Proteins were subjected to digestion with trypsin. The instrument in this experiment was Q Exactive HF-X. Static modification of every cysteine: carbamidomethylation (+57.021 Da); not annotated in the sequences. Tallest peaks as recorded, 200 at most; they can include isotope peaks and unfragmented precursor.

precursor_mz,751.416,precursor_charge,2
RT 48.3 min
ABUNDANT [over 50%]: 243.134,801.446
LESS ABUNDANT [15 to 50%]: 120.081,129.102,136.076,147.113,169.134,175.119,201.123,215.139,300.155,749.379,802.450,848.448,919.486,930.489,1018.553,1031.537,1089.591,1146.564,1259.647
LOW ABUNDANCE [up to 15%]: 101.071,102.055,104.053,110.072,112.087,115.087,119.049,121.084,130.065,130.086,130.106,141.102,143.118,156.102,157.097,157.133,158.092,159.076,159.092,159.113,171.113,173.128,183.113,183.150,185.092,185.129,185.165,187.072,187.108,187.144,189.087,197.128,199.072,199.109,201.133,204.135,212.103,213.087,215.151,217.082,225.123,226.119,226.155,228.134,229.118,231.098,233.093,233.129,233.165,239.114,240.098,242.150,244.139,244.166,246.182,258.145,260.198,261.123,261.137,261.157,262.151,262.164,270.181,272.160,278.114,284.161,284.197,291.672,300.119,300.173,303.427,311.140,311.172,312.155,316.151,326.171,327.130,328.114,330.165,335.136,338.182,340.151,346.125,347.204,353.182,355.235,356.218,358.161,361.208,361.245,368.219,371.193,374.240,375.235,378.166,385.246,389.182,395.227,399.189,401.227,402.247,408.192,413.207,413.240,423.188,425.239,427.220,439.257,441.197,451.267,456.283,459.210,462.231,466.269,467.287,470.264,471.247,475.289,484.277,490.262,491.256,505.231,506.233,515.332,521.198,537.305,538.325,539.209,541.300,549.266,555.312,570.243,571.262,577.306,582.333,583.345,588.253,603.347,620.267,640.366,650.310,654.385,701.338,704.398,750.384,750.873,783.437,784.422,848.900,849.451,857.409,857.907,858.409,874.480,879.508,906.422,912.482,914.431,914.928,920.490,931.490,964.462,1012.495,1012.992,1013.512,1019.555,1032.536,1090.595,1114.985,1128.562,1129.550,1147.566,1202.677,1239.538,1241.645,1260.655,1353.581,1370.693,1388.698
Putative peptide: LGELAVAVVTSDTAR
Probability correct: 99%
Modified residues: none; Calculated monoisotopic mass: 1500.8148 Da; Bonds covered: 12 of 14; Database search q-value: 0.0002
Labelled peaks: 102.055 = immonium E | 112.087 = immonium R-NH3 | 143.118 = a2 | 158.092 = y1-NH3 | 171.113 = b2 | 175.119 = y1 | 242.150 = int. AVA | 270.181 = int. VAV | 272.160 = a3 | 284.197 = int. LAV | 300.155 = b3 | 347.204 = y3 | 355.235 = int. LAVA | 371.193 = int. GELA | 385.246 = a4 | 395.227 = b4-H2O | 413.240 = b4 | 456.283 = a5 | 462.231 = y4 | 466.269 = b5-H2O | 484.277 = b5 | 549.266 = y5 | 583.345 = b6 | 650.310 = y6 | 654.385 = b7 | 749.379 = y7 | 750.384 = y7 iso1 | 848.448 = y8 | 849.451 = y8 iso1 | 919.486 = y9 | 920.490 = y9 iso1 | 1018.553 = y10 | 1019.555 = y10 iso1 | 1089.591 = y11 | 1090.595 = y11 iso1 | 1202.677 = y12